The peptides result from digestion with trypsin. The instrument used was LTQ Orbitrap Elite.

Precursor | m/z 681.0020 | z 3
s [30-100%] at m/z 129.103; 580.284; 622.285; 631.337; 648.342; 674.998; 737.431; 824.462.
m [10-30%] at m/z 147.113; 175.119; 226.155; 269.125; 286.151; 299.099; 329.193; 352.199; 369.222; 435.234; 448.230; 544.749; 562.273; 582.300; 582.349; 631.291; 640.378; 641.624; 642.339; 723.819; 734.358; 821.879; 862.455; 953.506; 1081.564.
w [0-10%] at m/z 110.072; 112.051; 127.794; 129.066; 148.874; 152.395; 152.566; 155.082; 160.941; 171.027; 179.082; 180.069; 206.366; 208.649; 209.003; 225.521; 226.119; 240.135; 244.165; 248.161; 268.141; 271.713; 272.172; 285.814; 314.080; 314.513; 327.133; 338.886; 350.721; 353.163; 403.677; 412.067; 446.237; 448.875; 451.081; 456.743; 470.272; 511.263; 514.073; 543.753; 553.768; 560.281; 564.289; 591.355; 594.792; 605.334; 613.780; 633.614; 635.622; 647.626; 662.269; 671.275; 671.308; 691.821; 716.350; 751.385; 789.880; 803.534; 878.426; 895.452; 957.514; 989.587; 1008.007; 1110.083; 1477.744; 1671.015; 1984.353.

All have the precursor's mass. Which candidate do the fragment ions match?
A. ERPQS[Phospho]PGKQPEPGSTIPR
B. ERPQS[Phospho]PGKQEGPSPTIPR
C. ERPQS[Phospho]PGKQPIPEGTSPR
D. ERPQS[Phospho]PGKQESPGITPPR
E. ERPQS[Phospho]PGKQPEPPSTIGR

D fits best. The counts of b and y ions that match are 9 for A, 10 for B, 9 for C, 14 for D and 8 for E.

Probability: 0.99
Marked peaks:
175.119,y1+
272.172,y2+
369.222,y3+
470.272,y4+
640.378,y6+
737.431,y7+
824.462,y8+
953.506,y9+
1081.564,y10+
605.334,y11++
878.426,y16++
286.151,b2+
511.263,b4+
544.749,b9++
352.199,y3-NH3+
268.141,b2-H2O+
269.125,b2-NH3+
580.284,b5-H3PO4+
734.358,b7-H3PO4+
862.455,b8-H3PO4+
560.281,b10-H3PO4++
648.342,precursor-H3PO4+++
674.998,precursor-H2O+++
155.082,int. PG
226.119,int. PQ